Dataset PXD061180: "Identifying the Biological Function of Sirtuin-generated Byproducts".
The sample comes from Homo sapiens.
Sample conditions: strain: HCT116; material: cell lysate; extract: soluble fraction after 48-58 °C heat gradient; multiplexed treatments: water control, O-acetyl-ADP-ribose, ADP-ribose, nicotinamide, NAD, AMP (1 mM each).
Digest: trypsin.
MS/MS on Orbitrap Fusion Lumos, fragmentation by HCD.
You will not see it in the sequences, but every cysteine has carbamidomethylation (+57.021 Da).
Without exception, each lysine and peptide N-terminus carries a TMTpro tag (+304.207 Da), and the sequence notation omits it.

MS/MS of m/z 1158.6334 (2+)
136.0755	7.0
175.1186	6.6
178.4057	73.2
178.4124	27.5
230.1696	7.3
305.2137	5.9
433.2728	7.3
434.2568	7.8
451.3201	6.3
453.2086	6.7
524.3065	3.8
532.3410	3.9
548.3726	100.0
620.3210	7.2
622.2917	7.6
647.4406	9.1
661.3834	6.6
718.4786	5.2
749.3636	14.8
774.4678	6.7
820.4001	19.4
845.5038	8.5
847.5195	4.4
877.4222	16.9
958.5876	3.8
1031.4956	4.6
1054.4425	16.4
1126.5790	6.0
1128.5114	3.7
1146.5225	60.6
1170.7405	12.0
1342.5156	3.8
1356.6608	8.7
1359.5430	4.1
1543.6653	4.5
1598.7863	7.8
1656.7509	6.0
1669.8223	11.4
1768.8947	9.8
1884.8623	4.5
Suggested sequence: EGEEAGPGDPLLEAVPK
P(correct): 99%
Runners-up: -
Elemental formula: C90[13C]14H168N20[15N]4O34
Calculated monoisotopic mass: 2315.2506 Da
Bond coverage: 13 of 16
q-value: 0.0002
Taxon: Homo sapiens
Order not shown by the fragments: G2-E3, P7-G8, P10-L11
Fragment annotation:
136.0755	7.0 ?
175.1186	6.6 ?
178.4057	73.2 ?
178.4124	27.5 ?
230.1696	7.3 ?
305.2137	5.9 cleaved tag
433.2728	7.3 ?
434.2568	7.8 b1
451.3201	6.3 y1
453.2086	6.7 ?
524.3065	3.8 int. PLLEA
532.3410	3.9 ?
548.3726	100.0 y2
620.3210	7.2 b3
622.2917	7.6 ?
647.4406	9.1 y3
661.3834	6.6 ?
718.4786	5.2 y4
749.3636	14.8 b4
774.4678	6.7 ?
820.4001	19.4 b5
845.5038	8.5 ?
847.5195	4.4 y5
877.4222	16.9 b6
958.5876	3.8 ?
1031.4956	4.6 b8
1054.4425	16.4 ?
1126.5790	6.0 ?
1128.5114	3.7 b9-H2O
1146.5225	60.6 b9
1170.7405	12.0 y8
1342.5156	3.8 ?
1356.6608	8.7 b11
1359.5430	4.1 ?
1543.6653	4.5 ?
1598.7863	7.8 b13
1656.7509	6.0 ?
1669.8223	11.4 b14
1768.8947	9.8 b15
1884.8623	4.5 ?